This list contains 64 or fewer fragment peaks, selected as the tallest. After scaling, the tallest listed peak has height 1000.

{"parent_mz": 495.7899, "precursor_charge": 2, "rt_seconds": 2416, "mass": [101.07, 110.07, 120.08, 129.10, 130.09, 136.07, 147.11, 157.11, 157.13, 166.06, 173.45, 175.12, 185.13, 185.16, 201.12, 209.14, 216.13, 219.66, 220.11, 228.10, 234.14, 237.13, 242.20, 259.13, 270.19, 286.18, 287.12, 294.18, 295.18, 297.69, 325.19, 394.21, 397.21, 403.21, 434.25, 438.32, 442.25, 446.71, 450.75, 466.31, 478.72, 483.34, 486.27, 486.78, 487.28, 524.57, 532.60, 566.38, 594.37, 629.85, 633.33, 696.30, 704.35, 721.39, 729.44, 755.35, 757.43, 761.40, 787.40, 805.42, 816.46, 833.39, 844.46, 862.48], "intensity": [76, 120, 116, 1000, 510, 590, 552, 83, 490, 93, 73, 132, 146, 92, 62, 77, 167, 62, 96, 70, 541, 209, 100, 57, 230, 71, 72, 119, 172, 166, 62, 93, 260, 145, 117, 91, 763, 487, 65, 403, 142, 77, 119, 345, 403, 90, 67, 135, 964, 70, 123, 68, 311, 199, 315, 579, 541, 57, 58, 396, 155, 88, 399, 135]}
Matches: {"RIPVQYSK": "99%"}
Mods: none
Chemical formula: C45H75N13O12
Theoretical neutral mass: 989.5658 Da
Error: -0.6 ppm
Bonds covered: 5 of 7
Residues the ladder does not order: R1-I2, P3-V4
Assigned peaks: {"147.11": "y1", "234.14": "y2", "397.21": "y3", "721.39": "y6", "270.19": "b2", "466.31": "b4", "594.37": "b5", "297.69": "b5^2+", "757.43": "b6", "844.46": "b7", "129.10": "y1-H2O", "130.09": "y1-NH3", "216.13": "y2-H2O", "704.35": "y6-NH3", "816.46": "y7-H2O", "242.20": "a2", "438.32": "a4", "566.38": "a5", "729.44": "a6", "486.78": "precursor-H2O^2+", "487.28": "precursor-NH3^2+", "325.19": "internal-PVQ", "101.07": "imm. Q", "136.07": "imm. Y"}

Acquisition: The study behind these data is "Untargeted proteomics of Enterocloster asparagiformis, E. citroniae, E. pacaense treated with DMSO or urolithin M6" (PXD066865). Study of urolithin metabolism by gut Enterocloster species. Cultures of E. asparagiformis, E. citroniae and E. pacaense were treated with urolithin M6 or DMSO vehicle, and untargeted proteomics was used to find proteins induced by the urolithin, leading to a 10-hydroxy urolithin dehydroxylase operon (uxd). The sample: material: cell lysate; treatment: vehicle (DMSO); time: 4 h. Peptides were produced with trypsin as the protease. Mass spectrometer used: Orbitrap Fusion.